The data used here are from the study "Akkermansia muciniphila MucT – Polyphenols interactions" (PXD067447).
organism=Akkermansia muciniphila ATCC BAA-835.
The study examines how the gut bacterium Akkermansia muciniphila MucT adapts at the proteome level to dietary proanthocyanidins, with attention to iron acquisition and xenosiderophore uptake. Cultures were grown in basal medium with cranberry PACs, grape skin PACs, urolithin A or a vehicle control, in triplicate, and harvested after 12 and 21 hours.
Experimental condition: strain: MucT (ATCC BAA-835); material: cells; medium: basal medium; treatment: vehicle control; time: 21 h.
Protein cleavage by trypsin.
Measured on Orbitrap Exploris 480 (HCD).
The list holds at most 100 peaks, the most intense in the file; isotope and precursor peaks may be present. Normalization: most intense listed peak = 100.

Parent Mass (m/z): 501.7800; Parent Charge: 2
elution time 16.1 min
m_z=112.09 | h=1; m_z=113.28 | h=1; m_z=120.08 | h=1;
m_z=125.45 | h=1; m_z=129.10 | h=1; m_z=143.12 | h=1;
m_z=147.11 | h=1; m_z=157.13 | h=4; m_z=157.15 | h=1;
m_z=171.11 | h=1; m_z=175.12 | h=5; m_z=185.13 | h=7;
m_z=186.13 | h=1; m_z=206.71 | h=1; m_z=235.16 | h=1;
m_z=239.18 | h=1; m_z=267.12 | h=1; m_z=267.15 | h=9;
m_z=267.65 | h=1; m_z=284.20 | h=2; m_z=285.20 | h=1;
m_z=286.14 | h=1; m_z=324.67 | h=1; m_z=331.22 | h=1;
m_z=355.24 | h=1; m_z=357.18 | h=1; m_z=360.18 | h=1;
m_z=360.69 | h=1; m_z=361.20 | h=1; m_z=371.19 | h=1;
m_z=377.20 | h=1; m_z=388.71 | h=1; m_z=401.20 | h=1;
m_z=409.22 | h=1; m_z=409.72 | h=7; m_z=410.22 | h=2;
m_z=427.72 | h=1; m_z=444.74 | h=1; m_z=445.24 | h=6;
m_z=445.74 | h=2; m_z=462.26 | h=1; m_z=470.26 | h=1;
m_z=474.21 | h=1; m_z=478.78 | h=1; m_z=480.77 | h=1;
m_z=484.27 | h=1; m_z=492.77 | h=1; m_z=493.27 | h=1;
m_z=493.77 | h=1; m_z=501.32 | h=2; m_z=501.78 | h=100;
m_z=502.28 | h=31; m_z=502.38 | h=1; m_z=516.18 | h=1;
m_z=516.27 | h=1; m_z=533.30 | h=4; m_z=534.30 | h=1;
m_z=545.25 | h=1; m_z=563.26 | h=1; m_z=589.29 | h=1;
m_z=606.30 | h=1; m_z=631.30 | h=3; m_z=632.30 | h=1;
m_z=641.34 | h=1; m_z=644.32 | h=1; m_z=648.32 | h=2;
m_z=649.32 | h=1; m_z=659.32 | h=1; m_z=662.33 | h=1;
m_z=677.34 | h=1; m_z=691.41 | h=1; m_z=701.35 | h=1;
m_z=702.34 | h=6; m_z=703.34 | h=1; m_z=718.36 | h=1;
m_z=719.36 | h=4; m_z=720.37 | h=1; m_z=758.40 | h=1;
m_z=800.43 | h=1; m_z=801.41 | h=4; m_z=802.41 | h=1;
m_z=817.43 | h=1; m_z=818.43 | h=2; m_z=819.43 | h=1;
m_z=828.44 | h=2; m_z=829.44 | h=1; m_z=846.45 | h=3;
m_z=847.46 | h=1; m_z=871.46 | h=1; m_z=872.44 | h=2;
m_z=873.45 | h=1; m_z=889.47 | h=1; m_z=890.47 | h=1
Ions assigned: 175.12 [y1 +R], 331.22 [y2 +R], 462.26 [y3 +M], 533.30 [y4 +A], 267.15 [y4^2+], 648.32 [y5 +D], 324.67 [y5^2+], 719.36 [y6 +A], 360.18 [y6^2+], 818.43 [y7 +V], 409.72 [y7^2+], 889.47 [y8 +A], 445.24 [y8^2+], 185.13 [b2 +LA], 284.20 [b3 +V], 355.24 [b4 +A], 470.26 [b5 +D], 828.44 [b8 +AMR], 516.27 [y4-NH3], 631.30 [y5-NH3], 701.35 [y6-H2O], 702.34 [y6-NH3], 800.43 [y7-H2O], 801.41 [y7-NH3], 401.20 [y7-NH3^2+], 871.46 [y8-H2O], 872.44 [y8-NH3], 157.13 [a2], 492.77 [precursor-H2O^2+], 493.27 [precursor-NH3^2+], 501.78 [precursor^2+], 143.12 [AV-CO internal], 171.11 [AV internal], 286.14 [VAD internal], 357.18 [AVAD internal], 474.21 [DAMR internal], 112.09 [imm R-NH3], 186.13 [b2 M+1], 267.65 [y4^2+ M+1], 285.20 [b3 M+1], 360.69 [y6^2+ M+1], 410.22 [y7^2+ M+1], 445.74 [y8^2+ M+1], 493.77 [precursor-NH3^2+ M+1], 502.28 [precursor^2+ M+1], 534.30 [y4 M+1], 632.30 [y5-NH3 M+1], 703.34 [y6-NH3 M+1], 720.37 [y6 M+1], 802.41 [y7-NH3 M+1], 819.43 [y7 M+1], 890.47 [y8 M+1]
Sequences that fit:
#1 LAVADAMRR: 99%
Monoisotopic mass: 1001.5440 Da
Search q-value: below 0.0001
Source protein: Dihydrolipoamide acetyltransferase component of pyruvate dehydrogenase complex (Amuc_0885, B2UQI3)
Position in protein: 216-224
Protein's organism: Akkermansia muciniphila
Precursor neutral mass: 1001.545 Da